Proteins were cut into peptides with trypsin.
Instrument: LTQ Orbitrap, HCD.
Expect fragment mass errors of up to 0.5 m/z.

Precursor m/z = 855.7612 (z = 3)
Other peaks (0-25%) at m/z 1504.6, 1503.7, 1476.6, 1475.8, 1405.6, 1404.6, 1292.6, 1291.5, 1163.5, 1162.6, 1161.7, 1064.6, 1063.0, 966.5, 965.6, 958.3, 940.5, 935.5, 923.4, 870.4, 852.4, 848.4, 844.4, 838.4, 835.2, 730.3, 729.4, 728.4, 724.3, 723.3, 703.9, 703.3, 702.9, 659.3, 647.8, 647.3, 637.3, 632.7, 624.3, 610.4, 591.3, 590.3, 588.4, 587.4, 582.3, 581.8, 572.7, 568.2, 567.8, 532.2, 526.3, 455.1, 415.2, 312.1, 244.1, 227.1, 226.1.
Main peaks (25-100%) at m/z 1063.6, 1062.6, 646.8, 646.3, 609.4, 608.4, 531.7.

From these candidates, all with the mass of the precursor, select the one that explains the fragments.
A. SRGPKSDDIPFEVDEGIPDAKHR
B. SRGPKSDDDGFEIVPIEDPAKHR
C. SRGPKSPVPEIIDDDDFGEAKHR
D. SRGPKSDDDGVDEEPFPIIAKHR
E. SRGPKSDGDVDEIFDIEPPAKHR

Final answer: B, SRGPKSDDDGFEIVPIEDPAKHR.

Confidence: confident
Peak labels:
- 312.1: y_2
- 608.4: y_5
- 723.3: y_6
- 852.4: y_7
- 965.6: y_8
- 1062.6: y_9
- 531.7: y_9++
- 1161.7: y_10
- 244.1: b_2
- 526.3: b_5
- 728.4: b_7
- 958.3: b_9
- 581.8: b_11++
- 1291.5: b_12
- 646.3: b_12++
- 1404.6: b_13
- 1503.7: b_14
- 590.3: y_5-H2O
- 591.3: y_5-NH3
- 226.1: b_2-H2O
- 227.1: b_2-NH3
- 572.7: b_11-H2O++
- 848.4: b_16-H2O++
- 609.4: y_5 13C
- 724.3: y_6 13C
- 1292.6: b_12 13C
- 1504.6: b_14 13C